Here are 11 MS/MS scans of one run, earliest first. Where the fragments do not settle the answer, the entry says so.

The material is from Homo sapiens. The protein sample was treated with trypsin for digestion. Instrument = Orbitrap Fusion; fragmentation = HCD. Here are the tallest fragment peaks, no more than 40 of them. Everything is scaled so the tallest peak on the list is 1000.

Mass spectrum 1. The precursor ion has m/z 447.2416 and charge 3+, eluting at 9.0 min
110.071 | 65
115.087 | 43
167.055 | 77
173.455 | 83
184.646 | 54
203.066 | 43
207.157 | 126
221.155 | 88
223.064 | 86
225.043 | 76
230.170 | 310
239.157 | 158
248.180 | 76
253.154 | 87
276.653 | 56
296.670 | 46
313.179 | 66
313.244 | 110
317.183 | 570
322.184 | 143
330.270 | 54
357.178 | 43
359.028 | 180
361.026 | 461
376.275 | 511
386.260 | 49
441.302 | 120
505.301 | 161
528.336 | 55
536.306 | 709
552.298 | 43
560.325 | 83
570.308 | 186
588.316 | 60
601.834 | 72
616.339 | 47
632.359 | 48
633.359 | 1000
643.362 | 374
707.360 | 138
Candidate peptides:
1. M(+15.99)K(+229.16)SDPC(+57.02)K(+229.16) [0.98]
Modifications: oxidation on M1, a TMT 6/10/11-plex tag on K2, carbamidomethylation on C6 and a TMT 6/10/11-plex tag on K7; Chemical formula: C50[13C]8H100N12[15N]2O17S2; Observed mass: 1338.703 Da
Marked peaks:
ion	m/z
SD internal	203.066
intact tag	230.170
b2++	253.154
b3++	296.670
y3++	317.183
y1	376.275
b2-CH4SO	441.302
b2	505.301
b3-CH4SO	528.336
y2	536.306
K(+229.16)SD internal	560.325
y3-NH3	616.339
y3	633.359
b4-CH4SO	643.362
b4	707.360

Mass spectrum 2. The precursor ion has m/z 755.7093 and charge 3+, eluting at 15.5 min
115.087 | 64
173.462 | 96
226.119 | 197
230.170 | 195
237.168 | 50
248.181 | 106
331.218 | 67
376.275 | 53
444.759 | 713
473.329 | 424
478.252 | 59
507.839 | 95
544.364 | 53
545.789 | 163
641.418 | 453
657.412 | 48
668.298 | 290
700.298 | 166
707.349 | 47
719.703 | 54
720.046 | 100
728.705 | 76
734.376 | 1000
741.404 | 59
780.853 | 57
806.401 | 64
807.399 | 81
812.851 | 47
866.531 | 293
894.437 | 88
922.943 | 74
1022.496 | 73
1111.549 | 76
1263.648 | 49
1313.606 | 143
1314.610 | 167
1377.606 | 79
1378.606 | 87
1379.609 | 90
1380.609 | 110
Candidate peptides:
1. (+229.16)-TM(+15.99)PETPTGDSDPQPAPK(+229.16) with a sodium ion in place of a proton (+21.982 Da); the site is not settled [0.90]
Observed mass: 2264.106 Da
Marked peaks:
ion	m/z
intact tag	230.170
y2++	237.168
b1	331.218
y1	376.275
y2	473.329
b2	478.252
y3	544.364
y8++	545.789
y4	641.418
p-CH4SO+++	734.376
y6	866.531
y15++	894.437
b9-CH4SO	1111.549

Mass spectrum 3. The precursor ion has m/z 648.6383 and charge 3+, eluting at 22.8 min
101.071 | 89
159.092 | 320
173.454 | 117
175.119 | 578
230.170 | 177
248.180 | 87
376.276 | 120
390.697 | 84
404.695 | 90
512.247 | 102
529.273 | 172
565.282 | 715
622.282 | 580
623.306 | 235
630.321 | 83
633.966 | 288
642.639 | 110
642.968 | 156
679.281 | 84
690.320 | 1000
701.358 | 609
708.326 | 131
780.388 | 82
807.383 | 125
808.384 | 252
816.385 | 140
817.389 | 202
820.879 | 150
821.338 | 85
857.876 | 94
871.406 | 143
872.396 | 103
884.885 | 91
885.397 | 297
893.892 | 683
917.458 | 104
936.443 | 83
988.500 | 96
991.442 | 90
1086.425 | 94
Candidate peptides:
1. (+229.16)-GYDGWQAVDATPQER with a sodium ion in place of a proton (+21.982 Da); the site is not settled [0.90]
Observed mass: 1942.893 Da
Marked peaks:
ion	m/z
imm(Q)	101.071
imm(W)	159.092
y1	175.119
intact tag	230.170
y4-NH3	512.247
y4	529.273
b3	565.282
y5	630.321
p-H2O+++	642.639
p-NH3+++	642.968
y12++	690.320
y6	701.358
a5	780.388
b5	808.384
y7-NH3	821.338
b6	936.443
y9-NH3	991.442

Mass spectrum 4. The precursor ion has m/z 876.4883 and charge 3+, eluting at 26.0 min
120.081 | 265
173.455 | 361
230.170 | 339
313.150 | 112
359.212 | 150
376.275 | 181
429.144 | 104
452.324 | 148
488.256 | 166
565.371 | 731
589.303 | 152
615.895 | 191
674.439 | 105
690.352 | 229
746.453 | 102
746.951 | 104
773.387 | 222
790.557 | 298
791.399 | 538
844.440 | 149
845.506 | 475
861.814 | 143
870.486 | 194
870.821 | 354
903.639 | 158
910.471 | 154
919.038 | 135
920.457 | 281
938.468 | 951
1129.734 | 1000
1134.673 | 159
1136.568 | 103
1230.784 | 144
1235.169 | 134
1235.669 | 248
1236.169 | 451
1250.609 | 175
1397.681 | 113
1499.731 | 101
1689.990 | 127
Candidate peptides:
1. (+229.16)-EETTTFPTGGFTPEIGK(+229.16)K(+229.16) [0.99]
Modifications: a TMT 6/10/11-plex tag on the N-terminus, a TMT 6/10/11-plex tag on K17 and a TMT 6/10/11-plex tag on K18; Chemical formula: C111[13C]12H194N23[15N]3O36; Observed mass: 2626.443 Da
Marked peaks:
ion	m/z
imm(F)	120.081
intact tag	230.170
PTGG internal	313.150
b1	359.212
y1	376.275
y4++	452.324
b2	488.256
y6++	565.371
b3	589.303
y7++	615.895
b4	690.352
y10++	746.453
y10++ isotope	746.951
b5-H2O	773.387
y3	790.557
b5	791.399
y12++	845.506
p-H2O+++	870.486
p-NH3+++	870.821
y4	903.639
a6	910.471
y13++	919.038
b6-H2O	920.457
b6	938.468
y6	1129.734
b8	1136.568
y7	1230.784
b10	1250.609
b11	1397.681
y12	1689.990

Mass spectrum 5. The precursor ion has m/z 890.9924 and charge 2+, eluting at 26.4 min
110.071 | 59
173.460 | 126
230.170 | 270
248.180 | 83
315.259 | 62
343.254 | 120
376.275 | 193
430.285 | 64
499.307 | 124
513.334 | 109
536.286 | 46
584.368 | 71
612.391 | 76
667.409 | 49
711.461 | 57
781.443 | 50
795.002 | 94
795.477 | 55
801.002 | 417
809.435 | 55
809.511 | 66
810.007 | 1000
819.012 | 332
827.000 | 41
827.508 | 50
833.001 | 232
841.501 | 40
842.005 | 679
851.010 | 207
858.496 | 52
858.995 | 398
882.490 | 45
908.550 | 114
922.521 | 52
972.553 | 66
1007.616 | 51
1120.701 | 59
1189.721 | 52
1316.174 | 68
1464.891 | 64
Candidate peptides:
1. (+229.16)-LSS(+79.97)LVIQM(+15.99)AHK(+229.16) [0.95]
Modifications: a TMT 6/10/11-plex tag on the N-terminus, phosphorylation on S3, oxidation on M8 and a TMT 6/10/11-plex tag on K11; Chemical formula: C70[13C]8H136N17[15N]2O23PS; Observed mass: 1779.970 Da
Marked peaks:
ion	m/z
imm(H)	110.071
intact tag	230.170
a1	315.259
b1	343.254
y1	376.275
b2	430.285
b3-H3PO4	499.307
y2	513.334
y3	584.368
b4-H3PO4	612.391
y4-CH4SO	667.409
b5-H3PO4	711.461
a5	781.443
b5	809.435
p-H3PO4++	842.005
p-CH4SO++	858.995
y6-CH4SO	908.550
b6	922.521
y6	972.553
y7-CH4SO	1007.616
y8-CH4SO	1120.701

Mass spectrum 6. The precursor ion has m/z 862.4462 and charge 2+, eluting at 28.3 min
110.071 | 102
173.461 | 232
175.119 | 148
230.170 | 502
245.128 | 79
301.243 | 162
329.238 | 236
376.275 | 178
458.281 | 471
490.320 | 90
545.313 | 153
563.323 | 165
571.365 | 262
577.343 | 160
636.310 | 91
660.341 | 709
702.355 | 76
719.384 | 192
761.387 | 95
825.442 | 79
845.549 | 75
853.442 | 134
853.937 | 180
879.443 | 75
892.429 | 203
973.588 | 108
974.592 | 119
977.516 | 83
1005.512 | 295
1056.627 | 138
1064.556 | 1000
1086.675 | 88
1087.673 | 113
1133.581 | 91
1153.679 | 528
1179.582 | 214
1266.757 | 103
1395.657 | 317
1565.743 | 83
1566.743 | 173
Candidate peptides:
1. (+229.16)-VSEN(+0.98)TMLPFVSNR [0.99]
Modifications: a TMT 6/10/11-plex tag on the N-terminus and deamidation on N4; Chemical formula: C72[13C]4H123N18[15N]O24S; Observed mass: 1722.878 Da
Marked peaks:
ion	m/z
y1	175.119
intact tag	230.170
PF internal	245.128
a1	301.243
b1	329.238
b3	545.313
b4	660.341
y6-NH3	702.355
y6	719.384
b5	761.387
p-H2O++	853.442
p-NH3++	853.937
b6	892.429
a7	977.516
b7	1005.512
y9	1064.556
y10	1179.582
y12	1395.657

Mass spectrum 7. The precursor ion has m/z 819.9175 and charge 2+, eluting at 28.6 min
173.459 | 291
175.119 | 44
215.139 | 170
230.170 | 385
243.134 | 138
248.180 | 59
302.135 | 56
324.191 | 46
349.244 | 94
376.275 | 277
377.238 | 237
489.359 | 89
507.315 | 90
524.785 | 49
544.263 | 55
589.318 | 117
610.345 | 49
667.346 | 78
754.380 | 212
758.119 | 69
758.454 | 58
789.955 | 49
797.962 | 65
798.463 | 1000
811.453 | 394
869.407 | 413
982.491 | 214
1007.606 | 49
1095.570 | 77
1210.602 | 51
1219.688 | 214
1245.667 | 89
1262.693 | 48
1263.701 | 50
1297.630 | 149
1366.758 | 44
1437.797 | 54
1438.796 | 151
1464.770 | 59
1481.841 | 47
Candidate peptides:
1. EIVSDLIDSC(+57.02)MK(+229.16) [0.99]
Modifications: carbamidomethylation on C10 and a TMT 6/10/11-plex tag on K12; Chemical formula: C66[13C]4H120N15[15N]O24S2; Observed mass: 1637.820 Da
Marked peaks:
ion	m/z
a2	215.139
intact tag	230.170
b2	243.134
VSD internal	302.135
b3-H2O	324.191
y1	376.275
y2	507.315
b5	544.263
y3	667.346
y4	754.380
y5	869.407
y6	982.491
y7	1095.570
y8	1210.602
y9	1297.630

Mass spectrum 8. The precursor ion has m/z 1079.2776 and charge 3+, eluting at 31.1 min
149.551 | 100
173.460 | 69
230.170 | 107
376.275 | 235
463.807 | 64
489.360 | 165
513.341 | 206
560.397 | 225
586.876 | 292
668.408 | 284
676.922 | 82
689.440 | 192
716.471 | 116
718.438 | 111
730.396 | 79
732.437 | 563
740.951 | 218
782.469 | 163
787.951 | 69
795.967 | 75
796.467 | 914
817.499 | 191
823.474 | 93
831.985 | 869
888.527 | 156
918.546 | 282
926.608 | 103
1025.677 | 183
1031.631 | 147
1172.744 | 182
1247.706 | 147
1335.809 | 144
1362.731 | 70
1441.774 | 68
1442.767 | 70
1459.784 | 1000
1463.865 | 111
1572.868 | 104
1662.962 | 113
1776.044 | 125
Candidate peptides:
1. (+229.16)-EK(+229.16)PIVFYQQALPDSELTQEALK(+229.16) isolated at M+1 [0.98]
Modifications: a TMT 6/10/11-plex tag on the N-terminus, a TMT 6/10/11-plex tag on K2 and a TMT 6/10/11-plex tag on K22; Chemical formula: C140[13C]12H243N30[15N]3O43; Observed mass: 3234.811 Da (M+1 peak)
Marked peaks:
ion	m/z
intact tag	230.170
y1	376.275
b4++	463.807
y2	489.360
b5++	513.341
y3	560.397
b6++	586.876
b7++	668.408
y4	689.440
b2	716.471
y11++	730.396
b8++	732.437
b9-NH3++	787.951
b9++	796.467
y5	817.499
b10-NH3++	823.474
b10++	831.985
b11++	888.527
y6	918.546
b4	926.608
b5	1025.677
y7	1031.631
b6	1172.744
y9	1247.706
b7	1335.809
y10	1362.731
y11-H2O	1441.774
y11-NH3	1442.767
y11	1459.784
b8	1463.865
y12	1572.868
b10	1662.962
b11	1776.044

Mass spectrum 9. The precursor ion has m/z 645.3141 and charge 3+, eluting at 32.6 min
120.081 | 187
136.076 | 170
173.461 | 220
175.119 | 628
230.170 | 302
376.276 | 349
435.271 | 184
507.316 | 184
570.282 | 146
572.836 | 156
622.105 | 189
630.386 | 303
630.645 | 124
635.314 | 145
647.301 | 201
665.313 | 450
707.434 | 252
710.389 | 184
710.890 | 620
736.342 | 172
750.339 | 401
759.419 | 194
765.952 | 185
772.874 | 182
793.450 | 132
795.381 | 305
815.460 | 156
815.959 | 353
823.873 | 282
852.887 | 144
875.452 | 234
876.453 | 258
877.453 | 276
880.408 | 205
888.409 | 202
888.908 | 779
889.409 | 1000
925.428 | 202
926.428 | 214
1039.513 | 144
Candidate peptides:
1. (+229.16)-C(+57.02)STSPLLEAC(+57.02)EFLR, carrying a sodium ion in place of a proton (+21.982 Da) at an undetermined site [0.40]
Observed mass: 1932.920 Da
Marked peaks:
ion	m/z
imm(F)	120.081
y1	175.119
intact tag	230.170
y3	435.271
y10++	635.314
b4-H2O	647.301
b4	665.313
y13++	772.874
y6	795.381
b6	875.452
b6 isotope	876.453
b6 2nd isotope	877.453

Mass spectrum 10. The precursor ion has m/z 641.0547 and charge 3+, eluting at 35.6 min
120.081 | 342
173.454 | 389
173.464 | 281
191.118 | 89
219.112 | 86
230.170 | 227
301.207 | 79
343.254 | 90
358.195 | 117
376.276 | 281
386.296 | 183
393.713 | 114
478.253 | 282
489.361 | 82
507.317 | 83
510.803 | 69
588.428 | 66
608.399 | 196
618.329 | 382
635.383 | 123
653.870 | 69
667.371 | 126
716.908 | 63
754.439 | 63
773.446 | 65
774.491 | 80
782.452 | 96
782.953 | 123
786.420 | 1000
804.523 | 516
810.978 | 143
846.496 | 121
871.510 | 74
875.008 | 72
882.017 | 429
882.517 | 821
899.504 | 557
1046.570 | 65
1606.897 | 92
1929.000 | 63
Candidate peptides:
1. (+229.16)-ALQSVGQIVGEVLK(+229.16) with a sodium ion in place of a proton (+21.982 Da) (unlocalised) [0.40]
Observed mass: 1920.142 Da
Marked peaks:
ion	m/z
intact tag	230.170
b1	301.207
y1	376.276
a2	386.296
y2	489.361
y3	588.428
p-NH3+++	635.383
y12++	754.439
y13++	810.978

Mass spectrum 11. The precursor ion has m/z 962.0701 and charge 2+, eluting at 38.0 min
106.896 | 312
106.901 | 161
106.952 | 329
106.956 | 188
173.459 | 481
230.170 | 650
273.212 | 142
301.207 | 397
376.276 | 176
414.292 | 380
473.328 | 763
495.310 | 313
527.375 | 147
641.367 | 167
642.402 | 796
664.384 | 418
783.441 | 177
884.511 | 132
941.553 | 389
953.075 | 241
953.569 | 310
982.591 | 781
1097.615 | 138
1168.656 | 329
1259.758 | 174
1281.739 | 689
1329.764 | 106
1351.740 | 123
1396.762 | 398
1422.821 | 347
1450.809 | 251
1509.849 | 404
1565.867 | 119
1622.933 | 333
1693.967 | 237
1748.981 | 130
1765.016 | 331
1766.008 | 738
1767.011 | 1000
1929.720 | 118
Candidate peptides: no confident match
Observed mass: 1922.126 Da